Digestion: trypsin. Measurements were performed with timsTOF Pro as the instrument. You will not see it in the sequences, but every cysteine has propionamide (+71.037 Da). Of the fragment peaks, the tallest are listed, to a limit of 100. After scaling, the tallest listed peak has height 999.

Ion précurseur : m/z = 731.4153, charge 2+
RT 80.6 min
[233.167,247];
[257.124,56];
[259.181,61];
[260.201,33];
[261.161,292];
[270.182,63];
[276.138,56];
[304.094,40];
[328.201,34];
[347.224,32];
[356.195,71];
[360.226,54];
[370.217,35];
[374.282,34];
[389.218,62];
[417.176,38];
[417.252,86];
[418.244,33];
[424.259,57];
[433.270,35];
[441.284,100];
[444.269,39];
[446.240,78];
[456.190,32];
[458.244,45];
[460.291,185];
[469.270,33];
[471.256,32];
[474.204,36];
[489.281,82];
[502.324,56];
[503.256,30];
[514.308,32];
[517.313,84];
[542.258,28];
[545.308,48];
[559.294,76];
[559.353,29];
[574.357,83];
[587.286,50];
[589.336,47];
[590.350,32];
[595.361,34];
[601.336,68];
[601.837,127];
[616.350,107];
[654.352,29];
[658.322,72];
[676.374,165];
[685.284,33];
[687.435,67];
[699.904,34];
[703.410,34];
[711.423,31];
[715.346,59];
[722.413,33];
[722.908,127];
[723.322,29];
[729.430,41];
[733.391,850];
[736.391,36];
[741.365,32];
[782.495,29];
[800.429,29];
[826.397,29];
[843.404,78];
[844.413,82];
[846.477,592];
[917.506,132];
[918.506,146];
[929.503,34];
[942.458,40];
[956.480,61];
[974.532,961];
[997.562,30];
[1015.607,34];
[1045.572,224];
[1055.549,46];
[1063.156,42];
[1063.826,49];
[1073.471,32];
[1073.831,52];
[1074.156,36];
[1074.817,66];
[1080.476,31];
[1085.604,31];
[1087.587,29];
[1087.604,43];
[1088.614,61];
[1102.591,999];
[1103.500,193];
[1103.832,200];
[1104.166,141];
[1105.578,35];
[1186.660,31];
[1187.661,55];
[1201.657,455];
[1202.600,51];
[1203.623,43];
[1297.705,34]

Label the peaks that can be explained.
a2 233.167, internal-GAGA 257.124, y2 260.201, b2 261.161, internal-LVG 270.182, internal-CE 304.094, b3 360.226, b4 417.252, internal-IGCE 474.204, y4 502.324, a6 517.313, b6 545.308, y12^2 601.336, b7 616.350, y5 676.374, b8-18 711.423, precursor-18^2 722.413, precursor-17^2 722.908, b8 729.430, y6 733.391, y7 846.477, y8 917.506, y8 M+1 918.506, y9 974.532, y10 1045.572, y11 1102.591, y12 1201.657, b13-18 1297.705

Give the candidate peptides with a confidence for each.
FLVGAGAIGCELLK
Estimated confidence: very high

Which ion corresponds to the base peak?
At m/z 1102.591 the ion is y11, which denotes the last 11 residues (GAGAIGCELLK), charge 1+.